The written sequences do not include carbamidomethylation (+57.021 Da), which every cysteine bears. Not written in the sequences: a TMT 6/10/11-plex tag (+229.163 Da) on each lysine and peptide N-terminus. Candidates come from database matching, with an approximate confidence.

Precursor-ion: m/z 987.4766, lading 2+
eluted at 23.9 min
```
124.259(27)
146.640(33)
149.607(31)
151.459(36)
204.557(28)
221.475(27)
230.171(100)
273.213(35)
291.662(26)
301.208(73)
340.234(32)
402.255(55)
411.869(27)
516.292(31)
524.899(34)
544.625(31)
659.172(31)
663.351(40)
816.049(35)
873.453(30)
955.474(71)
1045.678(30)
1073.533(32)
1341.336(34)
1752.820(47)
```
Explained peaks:
516.29 → y5
301.21 → b1 +A
402.26 → b2 +T
663.35 → b5 +SSS
1073.53 → y12-CH4SO
273.21 → a1
955.47 → parent-CH4SO 2+
230.17 → intact tag
Best match: ATSSSSSSSGVGM[+15.9949]SVGQGR
Match confidence: 60%
Precursor neutral mass: 1972.939 Da

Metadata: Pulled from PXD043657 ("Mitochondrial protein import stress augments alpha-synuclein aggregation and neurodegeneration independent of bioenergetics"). Material from Mus musculus was analysed. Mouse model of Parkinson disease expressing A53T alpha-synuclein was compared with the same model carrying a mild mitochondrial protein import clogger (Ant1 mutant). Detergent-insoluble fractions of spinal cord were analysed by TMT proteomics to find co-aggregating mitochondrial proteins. Sample details: material: spinal cord, Triton X-100 insoluble fraction; extract: 0.5% Triton X-100 insoluble fraction. Proteolytic enzyme: trypsin. Measurements were performed with Orbitrap Fusion Lumos as the instrument.